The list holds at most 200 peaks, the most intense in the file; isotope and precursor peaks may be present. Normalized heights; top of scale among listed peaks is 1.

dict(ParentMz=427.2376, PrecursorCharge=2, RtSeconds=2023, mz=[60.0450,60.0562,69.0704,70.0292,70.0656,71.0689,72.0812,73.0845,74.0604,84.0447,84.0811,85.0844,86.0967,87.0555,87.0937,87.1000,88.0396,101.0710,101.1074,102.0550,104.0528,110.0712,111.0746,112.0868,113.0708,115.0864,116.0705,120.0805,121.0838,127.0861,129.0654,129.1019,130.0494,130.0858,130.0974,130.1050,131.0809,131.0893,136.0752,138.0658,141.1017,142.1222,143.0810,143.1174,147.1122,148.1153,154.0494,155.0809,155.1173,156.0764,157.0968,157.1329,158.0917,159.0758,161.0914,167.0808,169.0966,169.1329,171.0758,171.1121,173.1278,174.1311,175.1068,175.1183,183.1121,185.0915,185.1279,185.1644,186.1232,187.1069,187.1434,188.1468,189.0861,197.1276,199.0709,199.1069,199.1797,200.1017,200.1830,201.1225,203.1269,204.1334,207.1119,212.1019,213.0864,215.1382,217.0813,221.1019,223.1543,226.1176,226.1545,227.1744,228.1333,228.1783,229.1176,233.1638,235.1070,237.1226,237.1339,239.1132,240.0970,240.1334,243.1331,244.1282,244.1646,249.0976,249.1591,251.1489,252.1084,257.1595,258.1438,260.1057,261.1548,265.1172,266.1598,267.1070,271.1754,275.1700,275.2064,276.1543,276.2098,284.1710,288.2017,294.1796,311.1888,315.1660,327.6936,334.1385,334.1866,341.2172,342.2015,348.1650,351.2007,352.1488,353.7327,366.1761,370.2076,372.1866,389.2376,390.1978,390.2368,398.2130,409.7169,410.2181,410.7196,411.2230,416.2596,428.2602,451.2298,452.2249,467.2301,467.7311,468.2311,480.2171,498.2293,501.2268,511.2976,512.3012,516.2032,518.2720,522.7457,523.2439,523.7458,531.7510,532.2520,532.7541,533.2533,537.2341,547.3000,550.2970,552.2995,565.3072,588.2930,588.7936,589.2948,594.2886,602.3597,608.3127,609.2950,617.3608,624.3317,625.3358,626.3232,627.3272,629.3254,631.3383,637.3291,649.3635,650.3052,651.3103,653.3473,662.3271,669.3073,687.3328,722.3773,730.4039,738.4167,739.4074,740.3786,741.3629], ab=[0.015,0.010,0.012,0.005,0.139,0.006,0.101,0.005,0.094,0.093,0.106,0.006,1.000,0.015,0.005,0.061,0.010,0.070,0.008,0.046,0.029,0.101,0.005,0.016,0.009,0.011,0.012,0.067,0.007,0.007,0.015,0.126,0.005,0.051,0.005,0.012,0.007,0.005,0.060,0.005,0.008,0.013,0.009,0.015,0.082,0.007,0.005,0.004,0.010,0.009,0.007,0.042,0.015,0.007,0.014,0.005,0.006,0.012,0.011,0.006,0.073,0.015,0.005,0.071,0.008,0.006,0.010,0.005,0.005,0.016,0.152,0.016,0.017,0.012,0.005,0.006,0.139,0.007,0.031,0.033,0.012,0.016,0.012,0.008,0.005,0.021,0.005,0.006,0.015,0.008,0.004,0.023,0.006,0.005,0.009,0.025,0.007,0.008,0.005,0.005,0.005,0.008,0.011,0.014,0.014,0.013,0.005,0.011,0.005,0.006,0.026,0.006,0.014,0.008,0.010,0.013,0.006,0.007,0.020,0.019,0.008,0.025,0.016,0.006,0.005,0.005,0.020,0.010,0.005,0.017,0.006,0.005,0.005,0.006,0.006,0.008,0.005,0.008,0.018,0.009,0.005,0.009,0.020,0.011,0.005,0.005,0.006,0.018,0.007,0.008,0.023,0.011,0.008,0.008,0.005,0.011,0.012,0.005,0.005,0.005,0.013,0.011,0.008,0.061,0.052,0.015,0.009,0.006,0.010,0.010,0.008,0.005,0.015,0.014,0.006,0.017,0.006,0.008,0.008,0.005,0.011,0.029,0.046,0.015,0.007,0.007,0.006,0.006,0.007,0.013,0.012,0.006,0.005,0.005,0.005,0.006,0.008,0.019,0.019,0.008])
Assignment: LSTYLEK
Confidence in the match: very high, 98%
Matched intensity: 43% | Bond coverage: 6 of 6 | Residues the ladder does not order: none
Peak identities: 147.1122: y1, 276.1543: y2, 389.2376: y3, 552.2995: y4, 653.3473: y5, 740.3786: y6, 201.1225: b2, 129.1019: y1-H2O, 130.0858: y1-NH3, 258.1438: y2-H2O, 183.1121: b2-H2O, 173.1278: a2, 334.1385: internal STY-H2O, 352.1488: internal STY, 60.0450: immonium S, 74.0604: immonium T, 84.0447: immonium E-H2O, 84.0811: immonium K-NH3, 86.0967: immonium L/I, 101.1074: immonium K, 102.0550: immonium E, 136.0752: immonium Y, 85.0844: immonium K-NH3 isotope, 87.1000: immonium L/I isotope, 148.1153: y1 isotope, 174.1311: a2 isotope

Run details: Sampled organism(s): Sparus aurata. Recorded for this sample: material: skin mucus; treatment: hypoxia. Digestion enzyme: trypsin. The peptides were measured on Q Exactive.